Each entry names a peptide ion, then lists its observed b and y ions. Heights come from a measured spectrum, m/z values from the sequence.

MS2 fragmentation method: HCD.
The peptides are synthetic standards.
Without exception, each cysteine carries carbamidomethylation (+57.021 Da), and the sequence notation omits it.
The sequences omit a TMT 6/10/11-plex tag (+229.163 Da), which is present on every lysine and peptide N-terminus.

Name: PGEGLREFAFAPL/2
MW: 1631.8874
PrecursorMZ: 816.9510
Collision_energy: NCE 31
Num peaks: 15
229.155 100 y2
300.192 9 y3
420.250 2 b6++
484.772 7 b7++
513.287 11 b3
558.306 4 b8++
593.825 11 b9++
667.359 42 b10++
702.877 92 b11++
751.404 18 b12++
1120.615 9 y10
1186.642 4 b9
1306.679 4 y12
1333.710 11 b10
1404.747 37 b11

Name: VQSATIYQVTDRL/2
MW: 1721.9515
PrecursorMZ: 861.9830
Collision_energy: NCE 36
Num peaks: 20
288.203 100 y2
329.239 69 b1
457.297 38 b2
504.278 10 y4
544.329 17 b3
603.346 7 y5
615.366 17 b4
716.414 41 b5
731.405 11 y6
796.436 13 b12++
829.498 47 b6
894.468 15 y7
992.561 22 b7
1007.552 9 y8
1108.600 11 y9
1120.620 18 b8
1179.637 14 y10
1266.669 18 y11
1394.727 36 y12
1435.763 11 b11

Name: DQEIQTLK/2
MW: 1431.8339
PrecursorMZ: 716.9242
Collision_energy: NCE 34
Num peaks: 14
345.197 71 b1
376.276 89 y1
473.256 36 b2
489.360 30 y2
590.407 59 y3
602.298 100 b3
715.382 68 b4
718.466 62 y4
831.550 52 y5
843.441 62 b5
944.489 46 b6
960.593 32 y6
1057.573 32 b7
1088.651 38 y7

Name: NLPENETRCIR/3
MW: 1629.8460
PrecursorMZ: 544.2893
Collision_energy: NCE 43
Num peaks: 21
175.119 43 y1
288.203 8 y2
302.671 2 y4++
344.213 80 b1
353.195 44 y5++
417.716 2 y6++
448.234 19 y3
457.297 100 b2
474.738 17 y7++
539.259 2 y8++
554.350 1 b3
587.785 17 y9++
592.317 5 b8++
644.327 7 y10++
672.332 3 b9++
683.393 14 b4
705.382 1 y5
728.874 4 b10++
797.435 5 b5
926.478 3 b6
1174.563 2 y9

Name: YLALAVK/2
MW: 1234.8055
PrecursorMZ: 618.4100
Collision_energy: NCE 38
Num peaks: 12
376.276 85 y1
393.234 100 b1
475.344 43 y2
506.318 58 b2
546.381 52 y3
577.355 67 b3
659.465 32 y4
690.439 36 b4
730.502 34 y5
761.476 35 b5
843.586 24 y6
860.544 14 b6